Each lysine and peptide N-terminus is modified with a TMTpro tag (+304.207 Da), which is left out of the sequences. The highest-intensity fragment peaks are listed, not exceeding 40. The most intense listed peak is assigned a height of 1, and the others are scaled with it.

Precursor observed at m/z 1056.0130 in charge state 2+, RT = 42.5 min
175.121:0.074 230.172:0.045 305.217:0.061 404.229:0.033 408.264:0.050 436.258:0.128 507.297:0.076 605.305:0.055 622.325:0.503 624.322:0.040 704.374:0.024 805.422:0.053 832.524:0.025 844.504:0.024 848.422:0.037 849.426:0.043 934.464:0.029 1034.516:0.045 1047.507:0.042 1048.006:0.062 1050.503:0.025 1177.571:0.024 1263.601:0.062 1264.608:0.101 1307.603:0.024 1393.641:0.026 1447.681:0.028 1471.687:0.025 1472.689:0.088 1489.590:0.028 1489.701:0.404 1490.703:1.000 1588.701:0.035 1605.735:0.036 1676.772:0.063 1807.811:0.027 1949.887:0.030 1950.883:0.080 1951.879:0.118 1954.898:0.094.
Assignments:
175.121 → y1
404.229 → y4
605.305 → y6
704.374 → y7
805.422 → y8
934.464 → y9
1263.601 → y12
1489.701 → y14
436.258 → b1
507.297 → b2
622.325 → b3
848.422 → b5
1471.687 → y14-H2O
408.264 → a1
1047.507 → p-NH3^2
305.217 → tag ion
1048.006 → p-NH3^2 M+1
ID: MADPESNQETVNSSAAR, 0.99
Modified residues: only the fixed ones
Chemical formula: C78[13C]7H140N24[15N]2O34S
Calculated mass: 2109.9922 Da
Precursor error: +9.1 ppm
Intensity explained: 46%
Backbone bonds with an ion: 10 of 16
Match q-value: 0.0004
Protein: E3 ubiquitin-protein ligase TRIP12 (Trip12, G5E870)
Position in protein: 356-372
Observed mass: 2110.011 Da
Residues the ladder does not order: P4-E5, S6-Q8, N12-S13, S14-A16

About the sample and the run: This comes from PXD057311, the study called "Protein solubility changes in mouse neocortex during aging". Taxonomy: Mus musculus. Recorded for this sample: run type: fraction series; material: neocortex; fraction: basic pH fraction 30. Proteins were cut into peptides with trypsin. Recorded with HCD fragmentation (instrument: Orbitrap Exploris 480).